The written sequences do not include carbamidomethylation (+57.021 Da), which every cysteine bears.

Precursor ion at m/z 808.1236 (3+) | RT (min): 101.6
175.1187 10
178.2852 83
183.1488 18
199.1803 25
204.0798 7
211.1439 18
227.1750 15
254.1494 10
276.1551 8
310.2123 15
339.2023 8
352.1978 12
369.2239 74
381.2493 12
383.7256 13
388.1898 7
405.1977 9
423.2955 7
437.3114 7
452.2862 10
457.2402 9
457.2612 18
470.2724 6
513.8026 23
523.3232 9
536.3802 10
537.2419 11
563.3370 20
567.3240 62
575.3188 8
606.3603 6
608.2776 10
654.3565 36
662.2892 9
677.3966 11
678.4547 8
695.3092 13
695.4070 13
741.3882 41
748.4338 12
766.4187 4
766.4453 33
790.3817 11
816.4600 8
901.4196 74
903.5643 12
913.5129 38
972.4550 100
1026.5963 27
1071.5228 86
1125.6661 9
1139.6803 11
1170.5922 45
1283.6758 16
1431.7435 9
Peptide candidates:
1. LLPLVAAATAAFLVVACSSPTPPR, near certain, 99%
PTMs: only the fixed ones
Calculated mass: 2421.3454 Da
Precursor error: +1.5 ppm
Explained intensity: 62%
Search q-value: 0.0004
Protein's organism: Escherichia coli
Annotated peaks: 175.1187 -> y1, 183.1488 -> int(LP-28), 199.1803 -> a2, 211.1439 -> int(LP), 227.1750 -> b2, 310.2123 -> int(PLV), 352.1978 -> y3-17, 369.2239 -> y3, 381.2493 -> int(PLVA), 423.2955 -> int(LPLV), 437.3114 -> b4, 452.2862 -> int(PLVAA), 470.2724 -> y4, 523.3232 -> int(PLVAAA), 536.3802 -> b5, 567.3240 -> y5, 654.3565 -> y6, 678.4547 -> b7, 741.3882 -> y7, 901.4196 -> y8, 903.5643 -> b10-18, 972.4550 -> y9, 1071.5228 -> y10, 1139.6803 -> b12, 1170.5922 -> y11, 1283.6758 -> y12

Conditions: The material is from Escherichia coli. Proteolytic enzyme: trypsin. The instrument was Orbitrap Fusion Lumos.